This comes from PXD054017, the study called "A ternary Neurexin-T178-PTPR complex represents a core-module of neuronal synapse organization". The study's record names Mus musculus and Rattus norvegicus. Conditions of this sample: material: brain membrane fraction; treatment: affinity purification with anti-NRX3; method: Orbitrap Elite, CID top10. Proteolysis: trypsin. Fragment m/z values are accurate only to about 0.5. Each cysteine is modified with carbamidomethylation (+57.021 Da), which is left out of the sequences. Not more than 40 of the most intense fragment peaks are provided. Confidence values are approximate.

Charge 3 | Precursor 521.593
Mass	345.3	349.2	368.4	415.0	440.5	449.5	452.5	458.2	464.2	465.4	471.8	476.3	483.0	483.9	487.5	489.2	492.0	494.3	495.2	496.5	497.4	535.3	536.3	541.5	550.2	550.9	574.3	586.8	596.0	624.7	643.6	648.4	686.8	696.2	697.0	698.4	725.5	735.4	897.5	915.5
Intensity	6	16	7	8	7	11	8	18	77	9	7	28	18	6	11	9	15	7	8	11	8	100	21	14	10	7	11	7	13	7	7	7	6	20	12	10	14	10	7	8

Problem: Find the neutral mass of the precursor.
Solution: Evaluating 3 × (m/z − 1.00728) gives 1561.757 Da.

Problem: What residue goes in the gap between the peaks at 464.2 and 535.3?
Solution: Spacing 71.1 -> alanine (A), residue mass 71.0.

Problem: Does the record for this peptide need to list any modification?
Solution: The answer is no.

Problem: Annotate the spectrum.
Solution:
535.3	y5
464.2	y4
536.3	y5 M+1
696.2	y13^2
458.2	b9^2 or y9-H2O^2
349.2	y3
541.5	b11-H2O^2
596.0	y11^2
550.2	b11^2
735.4	y7
465.4	y4 M+1
415.0	b8^2
915.5	b9
648.4	y6
586.8	y11-H2O^2
368.4	y7^2
897.5	b9-H2O
345.3	a4

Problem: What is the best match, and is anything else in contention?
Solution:
1. GDSLKEPTSIADSSR (0.99)

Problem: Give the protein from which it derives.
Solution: Palmitoyltransferase ZDHHC5 (Zdhhc5, Q8VDZ4, Mus musculus), residues 378 to 392 (other genes whose proteins hold it: 1).

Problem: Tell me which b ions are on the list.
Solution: b8, b9 and b11.

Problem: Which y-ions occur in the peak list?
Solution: y3, y4, y5, y6, y7, y11 and y13.